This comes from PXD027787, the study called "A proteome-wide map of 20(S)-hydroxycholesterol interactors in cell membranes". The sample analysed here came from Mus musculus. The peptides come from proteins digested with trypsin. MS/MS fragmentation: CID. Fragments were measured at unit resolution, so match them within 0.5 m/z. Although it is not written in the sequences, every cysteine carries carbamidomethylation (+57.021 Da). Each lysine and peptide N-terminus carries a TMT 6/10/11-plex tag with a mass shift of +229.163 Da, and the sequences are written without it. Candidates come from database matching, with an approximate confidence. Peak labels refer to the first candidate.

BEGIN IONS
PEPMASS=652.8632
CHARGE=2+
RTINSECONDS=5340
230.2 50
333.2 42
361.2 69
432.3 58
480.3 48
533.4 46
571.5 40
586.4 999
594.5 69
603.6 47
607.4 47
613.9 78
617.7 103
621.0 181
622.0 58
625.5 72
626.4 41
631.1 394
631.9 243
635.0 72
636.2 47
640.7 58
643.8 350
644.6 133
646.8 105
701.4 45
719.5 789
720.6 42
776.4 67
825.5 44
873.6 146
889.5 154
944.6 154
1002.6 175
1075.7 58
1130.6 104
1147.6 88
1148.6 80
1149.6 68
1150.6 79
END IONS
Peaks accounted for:
586.4 y5
873.6 y8
944.6 y9
361.2 b1
432.3 b2
533.4 b3
719.5 b5
776.4 b6
889.5 b7
1002.6 b8
1130.6 b9
333.2 a1
643.8 precursor-H2O++
720.6 b5 isotope
Peptide matches:
  MATADGLIQR [very strong]
Modifications: only the fixed ones
Chemical formula: C52[13C]4H98N15[15N]O17S
Monoisotopic mass: 1303.7121 Da
Bond coverage: 8 of 9
Protein match: Neutral alpha-glucosidase AB (Ganab, Q8BHN3)
Position in protein: 581-590
Taxon: Mus musculus
Precursor neutral mass: 1303.712 Da
Peptide ends: one end was not made by the enzyme